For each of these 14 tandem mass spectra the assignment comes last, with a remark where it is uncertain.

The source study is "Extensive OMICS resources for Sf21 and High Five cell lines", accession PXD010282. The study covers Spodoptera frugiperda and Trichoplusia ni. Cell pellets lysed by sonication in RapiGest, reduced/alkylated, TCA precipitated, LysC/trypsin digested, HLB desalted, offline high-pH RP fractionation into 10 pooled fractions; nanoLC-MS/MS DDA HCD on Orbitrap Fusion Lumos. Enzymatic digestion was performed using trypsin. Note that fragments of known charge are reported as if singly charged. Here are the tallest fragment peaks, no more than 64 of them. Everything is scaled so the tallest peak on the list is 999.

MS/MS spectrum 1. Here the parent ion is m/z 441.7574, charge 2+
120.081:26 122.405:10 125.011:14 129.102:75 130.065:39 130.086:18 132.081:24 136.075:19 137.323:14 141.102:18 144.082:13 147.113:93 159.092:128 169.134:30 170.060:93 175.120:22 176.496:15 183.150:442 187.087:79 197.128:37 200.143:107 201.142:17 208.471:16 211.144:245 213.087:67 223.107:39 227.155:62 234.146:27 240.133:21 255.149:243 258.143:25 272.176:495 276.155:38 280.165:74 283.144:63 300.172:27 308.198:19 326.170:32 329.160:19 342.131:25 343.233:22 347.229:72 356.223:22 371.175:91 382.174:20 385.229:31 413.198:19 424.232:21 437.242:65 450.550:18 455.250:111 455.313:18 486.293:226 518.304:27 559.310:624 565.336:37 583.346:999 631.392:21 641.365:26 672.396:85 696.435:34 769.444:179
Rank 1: WLPPLEK - 0.90
Precursor mass error: -1.0 ppm
Backbone bonds with an ion: 5 of 6
From protein: Structural maintenance of chromosomes protein 5 (LOC113499235, A0A7E5W5D6)
Peaks accounted for: y1-H2O = 129.102, y1-NH3 = 130.086, y1 = 147.113, immonium W = 159.092, y2-H2O = 258.143, a2 = 272.176, y2 = 276.155, b2 = 300.172, internal LPP = 308.198, internal PPLE = 437.242, y4 = 486.293, y5-H2O = 565.336, y5 = 583.346, y6 = 696.435

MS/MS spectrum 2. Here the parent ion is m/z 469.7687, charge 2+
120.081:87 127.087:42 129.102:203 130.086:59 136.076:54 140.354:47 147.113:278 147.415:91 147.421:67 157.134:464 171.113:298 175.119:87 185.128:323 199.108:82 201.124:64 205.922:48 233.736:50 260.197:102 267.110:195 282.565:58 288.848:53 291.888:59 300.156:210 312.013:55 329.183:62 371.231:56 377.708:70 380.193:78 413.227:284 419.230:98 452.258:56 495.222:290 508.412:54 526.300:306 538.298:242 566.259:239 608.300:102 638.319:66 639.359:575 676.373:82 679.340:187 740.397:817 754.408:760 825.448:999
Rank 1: LADIHEIK - 0.85 / another sequence or form - 0.15
Precursor mass error: -0.5 ppm
Backbone bonds with an ion: 6 of 7
Peaks accounted for: y1-H2O = 129.102, y1-NH3 = 130.086, y1 = 147.113, a2 = 157.134, b2 = 185.128, y2 = 260.197, internal HE = 267.110, b3 = 300.156, y3-H2O = 371.231, y6 2+ = 377.708, internal IHE = 380.193, y7 2+ = 413.227, internal DIHE = 495.222, y4 = 526.300, b6 = 679.340, y6 = 754.408, y7 = 825.448

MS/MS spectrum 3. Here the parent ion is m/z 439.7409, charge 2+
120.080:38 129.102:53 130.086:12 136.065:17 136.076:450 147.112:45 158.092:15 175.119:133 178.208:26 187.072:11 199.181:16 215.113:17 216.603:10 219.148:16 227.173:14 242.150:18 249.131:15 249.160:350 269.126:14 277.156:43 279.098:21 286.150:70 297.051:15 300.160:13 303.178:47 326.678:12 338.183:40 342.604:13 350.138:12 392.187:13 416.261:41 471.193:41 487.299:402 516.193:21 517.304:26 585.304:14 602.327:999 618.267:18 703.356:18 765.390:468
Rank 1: LYDALQR - 0.95
Precursor mass error: +1.7 ppm
Backbone bonds with an ion: 6 of 6
From protein: Uncharacterized protein LOC113494126 isoform X1 (LOC113494126, A0A7E5VIJ3)
Peaks accounted for: immonium Y = 136.076, y1-NH3 = 158.092, y1 = 175.119, internal DA = 187.072, internal LQ = 242.150, a2 = 249.160, b2 = 277.156, internal YD = 279.098, y2-NH3 = 286.150, y2 = 303.178, internal YDA = 350.138, b3 = 392.187, y3 = 416.261, y4 = 487.299, y5-NH3 = 585.304, y5 = 602.327, y6 = 765.390

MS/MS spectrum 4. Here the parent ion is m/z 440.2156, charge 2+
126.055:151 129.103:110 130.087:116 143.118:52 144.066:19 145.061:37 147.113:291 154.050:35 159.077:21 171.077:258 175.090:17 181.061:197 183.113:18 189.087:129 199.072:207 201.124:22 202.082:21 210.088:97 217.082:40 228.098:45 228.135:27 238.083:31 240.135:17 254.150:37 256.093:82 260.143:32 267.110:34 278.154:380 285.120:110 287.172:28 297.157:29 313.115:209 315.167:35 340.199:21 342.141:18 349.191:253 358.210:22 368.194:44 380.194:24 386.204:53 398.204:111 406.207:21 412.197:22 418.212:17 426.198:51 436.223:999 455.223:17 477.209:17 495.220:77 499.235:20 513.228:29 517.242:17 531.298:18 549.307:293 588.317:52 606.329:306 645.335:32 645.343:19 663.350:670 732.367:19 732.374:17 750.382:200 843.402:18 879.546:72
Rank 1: ESGGLSAMK - 0.99
Precursor mass error: -0.1 ppm
Backbone bonds with an ion: 8 of 8
Peaks accounted for: y1-H2O = 129.103, y1-NH3 = 130.087, internal SG = 145.061, y1 = 147.113, internal SA = 159.077, internal LS-H2O = 183.113, a2 = 189.087, b2-H2O = 199.072, internal LS = 201.124, internal SGG = 202.082, b2 = 217.082, internal GGL = 228.135, b3-H2O = 256.093, y2-H2O = 260.143, y2 = 278.154, b4-H2O = 313.115, internal SGGL = 315.167, y3 = 349.191, y4-H2O = 418.212, b5-H2O = 426.198, y4 = 436.223, b6-H2O = 513.228, y5-H2O = 531.298, y5 = 549.307, y6-H2O = 588.317, y6 = 606.329, y7-H2O = 645.335, y7 = 663.350, y8-H2O = 732.374, y8 = 750.382

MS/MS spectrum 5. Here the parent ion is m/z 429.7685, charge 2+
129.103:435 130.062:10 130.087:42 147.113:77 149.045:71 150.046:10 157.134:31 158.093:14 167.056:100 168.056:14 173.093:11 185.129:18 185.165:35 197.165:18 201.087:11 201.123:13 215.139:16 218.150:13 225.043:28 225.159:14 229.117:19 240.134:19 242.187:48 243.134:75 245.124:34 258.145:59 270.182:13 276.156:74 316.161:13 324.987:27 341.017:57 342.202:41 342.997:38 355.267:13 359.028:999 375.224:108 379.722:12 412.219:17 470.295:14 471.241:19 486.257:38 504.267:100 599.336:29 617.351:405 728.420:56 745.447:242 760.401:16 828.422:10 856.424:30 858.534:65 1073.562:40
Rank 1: LKIEVEK - 0.90
Precursor mass error: +0.3 ppm
Backbone bonds with an ion: 6 of 6
Peaks accounted for: y1-H2O = 129.103, y1-NH3 = 130.087, y1 = 147.113, b2-NH3 = 225.159, b2 = 242.187, y2-H2O = 258.145, y2 = 276.156, internal IEV = 342.202, b3 = 355.267, y3 = 375.224, internal KIEV = 470.295, y4-H2O = 486.257, y4 = 504.267, y5-H2O = 599.336, y5 = 617.351, y6-NH3 = 728.420, y6 = 745.447, parent = 858.534

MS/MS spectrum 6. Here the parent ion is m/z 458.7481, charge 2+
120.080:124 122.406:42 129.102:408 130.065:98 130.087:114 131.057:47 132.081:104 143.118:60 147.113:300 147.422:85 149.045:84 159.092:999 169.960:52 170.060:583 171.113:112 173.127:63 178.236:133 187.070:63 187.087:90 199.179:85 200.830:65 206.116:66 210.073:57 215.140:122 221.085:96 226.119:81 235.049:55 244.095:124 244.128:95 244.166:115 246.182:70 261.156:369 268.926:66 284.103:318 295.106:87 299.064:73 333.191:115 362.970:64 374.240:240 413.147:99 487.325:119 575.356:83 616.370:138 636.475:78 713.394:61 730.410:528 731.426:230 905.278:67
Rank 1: WNELLNK - 0.98
Precursor mass error: +0.3 ppm
Backbone bonds with an ion: 6 of 6
From protein: Uncharacterized protein LOC113494126 isoform X1 (LOC113494126, A0A7E5VIJ3)
Peaks accounted for: y1-H2O = 129.102, y1-NH3 = 130.087, y1 = 147.113, immonium W = 159.092, internal NE = 244.095, y2-NH3 = 244.128, y4 2+ = 244.166, y2 = 261.156, b2-NH3 = 284.103, y3 = 374.240, b3-NH3 = 413.147, y4 = 487.325, y5 = 616.370, y6 = 730.410

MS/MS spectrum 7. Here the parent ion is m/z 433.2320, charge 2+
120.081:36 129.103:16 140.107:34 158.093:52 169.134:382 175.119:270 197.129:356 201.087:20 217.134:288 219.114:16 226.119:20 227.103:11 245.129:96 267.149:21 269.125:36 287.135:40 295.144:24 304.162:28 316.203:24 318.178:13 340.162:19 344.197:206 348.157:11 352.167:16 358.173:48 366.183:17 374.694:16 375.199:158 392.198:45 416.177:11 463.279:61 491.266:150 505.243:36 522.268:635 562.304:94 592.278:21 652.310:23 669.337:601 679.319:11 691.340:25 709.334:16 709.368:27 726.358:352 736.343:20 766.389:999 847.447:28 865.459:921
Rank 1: FVPFAER - 0.30 / another sequence or form - 0.70
Peaks accounted for: immonium F = 120.081, y1-NH3 = 158.093, y1 = 175.119, y2-NH3 = 287.135, y2 = 304.162, a3 = 316.203, b3 = 344.197, internal FAE = 348.157, y3-NH3 = 358.173, y3 = 375.199, b4 = 491.266, y4-NH3 = 505.243, y4 = 522.268, b5 = 562.304, b6 = 691.340, parent = 865.459

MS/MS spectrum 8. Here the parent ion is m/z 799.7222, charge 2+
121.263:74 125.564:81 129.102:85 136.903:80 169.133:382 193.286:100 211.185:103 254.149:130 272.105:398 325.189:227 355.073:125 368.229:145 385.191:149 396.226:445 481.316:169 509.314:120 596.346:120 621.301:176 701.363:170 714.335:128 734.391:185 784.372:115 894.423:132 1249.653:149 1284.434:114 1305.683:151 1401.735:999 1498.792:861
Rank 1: unidentified

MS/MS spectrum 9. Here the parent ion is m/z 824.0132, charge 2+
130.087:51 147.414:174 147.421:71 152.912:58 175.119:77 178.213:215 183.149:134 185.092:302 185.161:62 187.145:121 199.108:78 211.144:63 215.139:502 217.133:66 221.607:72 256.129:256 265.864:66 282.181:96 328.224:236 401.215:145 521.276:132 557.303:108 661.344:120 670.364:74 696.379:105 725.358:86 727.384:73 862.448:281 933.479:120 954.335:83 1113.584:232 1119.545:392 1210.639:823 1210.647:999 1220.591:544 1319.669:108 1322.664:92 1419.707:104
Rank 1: not identified

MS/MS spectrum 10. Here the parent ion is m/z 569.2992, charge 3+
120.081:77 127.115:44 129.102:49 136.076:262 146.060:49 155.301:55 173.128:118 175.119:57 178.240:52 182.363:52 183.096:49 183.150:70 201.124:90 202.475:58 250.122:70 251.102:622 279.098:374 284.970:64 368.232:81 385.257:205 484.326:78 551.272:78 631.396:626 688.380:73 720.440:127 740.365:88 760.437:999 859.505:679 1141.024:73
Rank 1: unassigned

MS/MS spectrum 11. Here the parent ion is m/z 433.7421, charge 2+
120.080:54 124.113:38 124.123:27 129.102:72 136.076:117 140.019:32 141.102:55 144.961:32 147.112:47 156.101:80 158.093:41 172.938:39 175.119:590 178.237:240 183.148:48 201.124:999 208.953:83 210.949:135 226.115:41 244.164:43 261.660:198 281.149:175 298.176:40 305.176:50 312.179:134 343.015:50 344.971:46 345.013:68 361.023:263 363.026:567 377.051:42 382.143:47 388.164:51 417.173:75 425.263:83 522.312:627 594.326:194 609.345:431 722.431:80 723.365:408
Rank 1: unassigned

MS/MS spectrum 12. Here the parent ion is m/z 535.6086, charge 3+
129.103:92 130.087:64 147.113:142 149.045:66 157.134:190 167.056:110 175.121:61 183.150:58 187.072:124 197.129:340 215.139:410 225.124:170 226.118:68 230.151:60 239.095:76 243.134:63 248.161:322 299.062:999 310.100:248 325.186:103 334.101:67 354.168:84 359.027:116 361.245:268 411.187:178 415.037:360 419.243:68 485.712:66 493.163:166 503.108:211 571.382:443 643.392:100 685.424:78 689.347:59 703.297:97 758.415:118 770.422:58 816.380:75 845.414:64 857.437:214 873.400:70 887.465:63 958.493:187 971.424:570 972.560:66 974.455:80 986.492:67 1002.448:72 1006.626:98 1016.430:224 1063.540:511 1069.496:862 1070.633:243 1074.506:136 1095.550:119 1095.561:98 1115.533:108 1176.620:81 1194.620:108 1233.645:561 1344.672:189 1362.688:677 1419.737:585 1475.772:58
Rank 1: not identified

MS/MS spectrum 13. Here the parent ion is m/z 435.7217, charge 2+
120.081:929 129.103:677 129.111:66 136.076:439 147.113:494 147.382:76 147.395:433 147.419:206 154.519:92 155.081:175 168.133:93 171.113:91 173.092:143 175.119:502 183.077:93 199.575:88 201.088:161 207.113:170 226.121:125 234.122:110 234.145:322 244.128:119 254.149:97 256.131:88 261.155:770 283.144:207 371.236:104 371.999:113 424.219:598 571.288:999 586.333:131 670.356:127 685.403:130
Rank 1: EAVFYNK - 0.90
Precursor mass error: +0.6 ppm
Backbone bonds with an ion: 5 of 6
From protein: Sulfide:quinone oxidoreductase, mitochondrial (LOC113494746, A0A7E5VLC4)
Peaks accounted for: immonium F = 120.081, y1-H2O = 129.103, immonium Y = 136.076, y1 = 147.113, internal AV = 171.113, a2 = 173.092, b2-H2O = 183.077, b2 = 201.088, y2-NH3 = 244.128, y2 = 261.155, y3 = 424.219, y4 = 571.288, y5 = 670.356

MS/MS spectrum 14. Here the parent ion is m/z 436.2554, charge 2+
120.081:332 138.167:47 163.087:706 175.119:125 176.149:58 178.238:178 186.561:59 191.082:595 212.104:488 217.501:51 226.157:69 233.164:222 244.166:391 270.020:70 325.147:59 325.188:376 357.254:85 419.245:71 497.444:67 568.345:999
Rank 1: no peptide assigned